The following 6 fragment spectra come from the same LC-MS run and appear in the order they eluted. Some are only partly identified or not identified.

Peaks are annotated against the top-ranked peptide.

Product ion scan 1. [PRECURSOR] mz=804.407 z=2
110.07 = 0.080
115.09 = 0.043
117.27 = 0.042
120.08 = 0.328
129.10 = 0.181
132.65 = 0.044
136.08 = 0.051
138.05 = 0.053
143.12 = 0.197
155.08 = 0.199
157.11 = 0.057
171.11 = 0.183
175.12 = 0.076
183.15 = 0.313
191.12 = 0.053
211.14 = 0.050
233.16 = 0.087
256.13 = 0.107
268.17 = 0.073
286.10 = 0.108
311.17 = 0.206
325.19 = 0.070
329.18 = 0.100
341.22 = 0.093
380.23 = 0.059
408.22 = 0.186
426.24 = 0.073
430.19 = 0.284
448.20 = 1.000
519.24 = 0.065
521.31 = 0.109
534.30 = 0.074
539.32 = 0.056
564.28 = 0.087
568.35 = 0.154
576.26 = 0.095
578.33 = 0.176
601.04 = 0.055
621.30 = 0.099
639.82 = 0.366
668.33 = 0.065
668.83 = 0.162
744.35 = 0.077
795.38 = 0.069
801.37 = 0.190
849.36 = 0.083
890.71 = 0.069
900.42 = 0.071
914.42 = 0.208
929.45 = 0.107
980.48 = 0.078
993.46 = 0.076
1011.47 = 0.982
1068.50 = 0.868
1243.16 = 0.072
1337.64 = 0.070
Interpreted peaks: no ion series assigned
What it could be: unidentified

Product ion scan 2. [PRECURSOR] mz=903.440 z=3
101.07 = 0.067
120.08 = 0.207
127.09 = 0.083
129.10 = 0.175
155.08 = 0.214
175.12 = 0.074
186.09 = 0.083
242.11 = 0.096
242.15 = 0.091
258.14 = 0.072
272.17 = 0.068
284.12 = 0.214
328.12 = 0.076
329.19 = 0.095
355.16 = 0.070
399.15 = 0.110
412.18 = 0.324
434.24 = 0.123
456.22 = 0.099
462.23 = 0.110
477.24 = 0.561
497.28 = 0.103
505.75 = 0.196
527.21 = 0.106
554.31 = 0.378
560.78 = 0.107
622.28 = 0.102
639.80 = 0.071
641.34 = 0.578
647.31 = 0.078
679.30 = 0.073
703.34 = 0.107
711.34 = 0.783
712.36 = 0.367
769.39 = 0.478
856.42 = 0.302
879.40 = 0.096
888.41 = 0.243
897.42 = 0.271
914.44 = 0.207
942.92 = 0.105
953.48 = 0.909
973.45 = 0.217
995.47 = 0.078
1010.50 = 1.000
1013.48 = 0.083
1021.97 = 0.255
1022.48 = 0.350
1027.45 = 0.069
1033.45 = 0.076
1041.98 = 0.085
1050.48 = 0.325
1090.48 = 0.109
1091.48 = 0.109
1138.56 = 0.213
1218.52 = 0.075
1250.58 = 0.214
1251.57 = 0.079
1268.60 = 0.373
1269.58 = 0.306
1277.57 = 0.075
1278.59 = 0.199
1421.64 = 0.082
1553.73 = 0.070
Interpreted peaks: no ion series assigned
What it could be: no reliable match

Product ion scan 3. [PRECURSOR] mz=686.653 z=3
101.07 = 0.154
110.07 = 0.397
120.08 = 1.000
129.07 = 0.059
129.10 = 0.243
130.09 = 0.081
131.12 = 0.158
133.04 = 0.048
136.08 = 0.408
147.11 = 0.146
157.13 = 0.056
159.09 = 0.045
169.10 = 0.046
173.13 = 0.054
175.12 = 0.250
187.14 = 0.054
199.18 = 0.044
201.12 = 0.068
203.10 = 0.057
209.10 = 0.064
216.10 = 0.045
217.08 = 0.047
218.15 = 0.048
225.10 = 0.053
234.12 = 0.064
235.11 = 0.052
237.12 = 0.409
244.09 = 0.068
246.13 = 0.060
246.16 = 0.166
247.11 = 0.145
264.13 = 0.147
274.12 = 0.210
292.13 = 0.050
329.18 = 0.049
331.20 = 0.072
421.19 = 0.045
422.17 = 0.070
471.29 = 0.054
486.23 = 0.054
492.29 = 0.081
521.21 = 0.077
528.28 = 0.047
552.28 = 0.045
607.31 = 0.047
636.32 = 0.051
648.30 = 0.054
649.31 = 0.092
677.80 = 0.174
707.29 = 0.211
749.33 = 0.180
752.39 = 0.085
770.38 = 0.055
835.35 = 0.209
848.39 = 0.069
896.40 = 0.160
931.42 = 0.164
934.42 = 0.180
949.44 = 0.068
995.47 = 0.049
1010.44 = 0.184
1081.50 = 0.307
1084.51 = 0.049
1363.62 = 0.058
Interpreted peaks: 110.07 -> Imm-H, 120.08 -> Imm-F, 129.10 -> y1-18, 130.09 -> y1-17, 136.08 -> Imm-Y, 147.11 -> y1, 201.12 -> y2-17, 218.15 -> y2, 329.18 -> y3-18, 749.33 -> y7, 848.39 -> b7, 896.40 -> y8, 931.42 -> b8-18, 949.44 -> b8, 1010.44 -> y9
What it could be:
* LYHSEAFTVNFGDTEEAK | high
Bonds covered: 7 of 17
Species: Homo sapiens

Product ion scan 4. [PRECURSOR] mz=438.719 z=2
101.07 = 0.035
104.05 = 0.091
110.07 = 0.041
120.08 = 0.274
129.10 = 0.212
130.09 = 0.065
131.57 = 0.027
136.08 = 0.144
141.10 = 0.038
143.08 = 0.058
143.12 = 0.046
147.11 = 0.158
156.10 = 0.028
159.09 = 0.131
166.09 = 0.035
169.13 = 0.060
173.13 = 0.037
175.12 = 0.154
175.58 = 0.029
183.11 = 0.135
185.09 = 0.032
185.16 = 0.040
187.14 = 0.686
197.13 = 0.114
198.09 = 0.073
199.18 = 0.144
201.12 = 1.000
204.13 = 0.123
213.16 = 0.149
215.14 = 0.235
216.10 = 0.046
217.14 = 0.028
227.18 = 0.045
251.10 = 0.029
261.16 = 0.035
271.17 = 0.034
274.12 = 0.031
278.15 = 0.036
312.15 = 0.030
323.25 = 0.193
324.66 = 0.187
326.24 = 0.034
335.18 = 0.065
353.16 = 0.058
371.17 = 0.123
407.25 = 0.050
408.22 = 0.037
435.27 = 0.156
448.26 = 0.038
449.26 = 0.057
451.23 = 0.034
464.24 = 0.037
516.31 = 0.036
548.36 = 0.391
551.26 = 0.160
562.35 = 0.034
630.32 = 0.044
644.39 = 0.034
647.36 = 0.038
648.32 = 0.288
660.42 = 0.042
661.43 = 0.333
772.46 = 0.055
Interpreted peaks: 104.05 -> Imm-M, 129.10 -> y1-18, 130.09 -> y1-17, 147.11 -> y1, 159.09 -> Imm-W, 201.12 -> a2, 278.15 -> y2, 324.66 -> y5^2, 353.16 -> int PSW-18, 371.17 -> int PSW, 464.24 -> y3, 551.26 -> y4, 648.32 -> y5
What it could be:
* DLPSWMK | high
Bonds covered: 5 of 6
Species: Homo sapiens

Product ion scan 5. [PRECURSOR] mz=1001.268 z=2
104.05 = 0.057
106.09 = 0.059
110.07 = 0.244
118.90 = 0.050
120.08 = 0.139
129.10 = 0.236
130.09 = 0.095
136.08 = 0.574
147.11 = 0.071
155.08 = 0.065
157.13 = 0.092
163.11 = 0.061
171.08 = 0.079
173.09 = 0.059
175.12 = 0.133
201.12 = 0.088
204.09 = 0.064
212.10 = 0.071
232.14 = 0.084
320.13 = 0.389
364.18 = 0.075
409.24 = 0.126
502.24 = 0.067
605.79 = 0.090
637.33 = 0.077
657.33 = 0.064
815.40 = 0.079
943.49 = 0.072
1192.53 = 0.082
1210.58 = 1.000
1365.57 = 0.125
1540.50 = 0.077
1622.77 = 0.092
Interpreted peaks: no ion series assigned
What it could be: unidentified

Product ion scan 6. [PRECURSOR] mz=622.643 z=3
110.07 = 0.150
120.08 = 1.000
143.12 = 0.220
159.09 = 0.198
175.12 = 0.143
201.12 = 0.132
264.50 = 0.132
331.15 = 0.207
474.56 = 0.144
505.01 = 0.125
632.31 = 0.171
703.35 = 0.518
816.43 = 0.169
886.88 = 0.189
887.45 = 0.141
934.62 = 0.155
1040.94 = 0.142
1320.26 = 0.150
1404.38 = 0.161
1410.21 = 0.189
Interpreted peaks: no ion series assigned
What it could be: unassigned

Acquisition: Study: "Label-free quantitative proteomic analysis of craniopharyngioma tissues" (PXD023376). The sample originates from Homo sapiens. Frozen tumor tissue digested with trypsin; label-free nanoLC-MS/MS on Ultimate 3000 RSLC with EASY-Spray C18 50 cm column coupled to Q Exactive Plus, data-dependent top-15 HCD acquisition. Sample conditions: material: tumor tissue; clinical group: adamantinomatous craniopharyngioma. The protein sample was treated with trypsin for digestion. Measured on Q Exactive Plus (HCD).